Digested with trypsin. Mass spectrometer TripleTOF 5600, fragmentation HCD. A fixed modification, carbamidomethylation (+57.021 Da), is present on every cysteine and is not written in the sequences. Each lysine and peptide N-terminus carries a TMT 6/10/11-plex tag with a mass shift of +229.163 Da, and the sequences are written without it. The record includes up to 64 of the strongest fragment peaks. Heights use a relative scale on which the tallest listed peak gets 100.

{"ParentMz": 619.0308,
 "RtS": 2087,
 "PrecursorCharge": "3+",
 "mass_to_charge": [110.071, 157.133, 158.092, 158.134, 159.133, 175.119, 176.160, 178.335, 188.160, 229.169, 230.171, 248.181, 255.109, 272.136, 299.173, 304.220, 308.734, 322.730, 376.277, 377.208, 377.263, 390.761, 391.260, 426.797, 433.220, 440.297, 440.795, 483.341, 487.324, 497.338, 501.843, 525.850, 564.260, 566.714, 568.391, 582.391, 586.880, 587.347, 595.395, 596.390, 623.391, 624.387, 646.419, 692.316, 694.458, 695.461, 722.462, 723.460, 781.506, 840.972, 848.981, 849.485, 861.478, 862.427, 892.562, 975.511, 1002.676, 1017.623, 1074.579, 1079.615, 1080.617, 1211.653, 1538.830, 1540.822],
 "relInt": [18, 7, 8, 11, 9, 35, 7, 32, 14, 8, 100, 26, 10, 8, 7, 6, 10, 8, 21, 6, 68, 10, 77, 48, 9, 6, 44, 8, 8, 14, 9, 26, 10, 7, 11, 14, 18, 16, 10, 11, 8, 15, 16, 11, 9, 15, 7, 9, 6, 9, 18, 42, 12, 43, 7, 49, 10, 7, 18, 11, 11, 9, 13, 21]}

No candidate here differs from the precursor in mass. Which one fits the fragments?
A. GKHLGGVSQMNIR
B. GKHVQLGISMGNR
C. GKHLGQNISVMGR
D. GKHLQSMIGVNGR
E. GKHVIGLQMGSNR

The peptide is GKHVIGLQMGSNR (E). Matched b and y ions: 7 for A, 11 for B, 7 for C, 7 for D and 16 for E.

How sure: 0.99
Peak identities:
110.071 → imm H
158.092 → y1-NH3
175.119 → y1
230.171 → whole tag
272.136 → y2-NH3
299.173 → internal GLQ
322.730 → b2^2
391.260 → b3^2
433.220 → y4
440.795 → b4^2
497.338 → b5^2
525.850 → b6^2
564.260 → y5
582.391 → b7^2
646.419 → b8^2
692.316 → y6
781.506 → b3
862.427 → y8
975.511 → y9
1074.579 → y10
1211.653 → y11